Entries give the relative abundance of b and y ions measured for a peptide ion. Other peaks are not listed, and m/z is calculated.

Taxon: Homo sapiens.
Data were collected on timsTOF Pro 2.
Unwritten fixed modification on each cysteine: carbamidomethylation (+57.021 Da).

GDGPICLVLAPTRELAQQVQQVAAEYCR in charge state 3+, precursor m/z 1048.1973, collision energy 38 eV
498.213; 18 [y3]
698.293; 74 [y5]
769.330; 71 [y6]
812.397; 68 [b8]
896.475; 97 [b17 2+]
1074.037; 45 [y18 2+]
1109.555; 100 [y19 2+]
1124.515; 65 [y9]
1215.632; 35 [y21 2+]
1223.150; 73 [b23 2+]
1223.584; 44 [y10]
1258.668; 37 [b24 2+]
1404.721; 23 [b26 2+]

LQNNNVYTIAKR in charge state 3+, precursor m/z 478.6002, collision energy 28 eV
294.695; 44 [y5 2+]
356.193; 8 [b3]
374.251; 43 [y3]
376.227; 42 [y6 2+]
470.236; 29 [b4]
487.335; 51 [y4]
584.279; 25 [b5]
588.383; 71 [y5]
596.825; 50 [y10 2+]
683.347; 11 [b6]
751.446; 100 [y6]
850.515; 49 [y7]
964.557; 18 [y8]
1078.600; 19 [y9]

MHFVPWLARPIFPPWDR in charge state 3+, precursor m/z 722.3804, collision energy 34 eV
269.107; 66 [b2]
409.203; 20 [y6 2+]
416.175; 100 [b3]
515.244; 28 [b4]
573.278; 39 [y4]
670.331; 32 [y5]
817.399; 8 [y6]
825.949; 32 [y13 2+]
875.483; 39 [y14 2+]
911.460; 37 [b7]
930.483; 52 [y7]
949.017; 61 [y15 2+]
1017.547; 59 [y16 2+]
1027.536; 41 [y8]
1235.651; 9 [b10]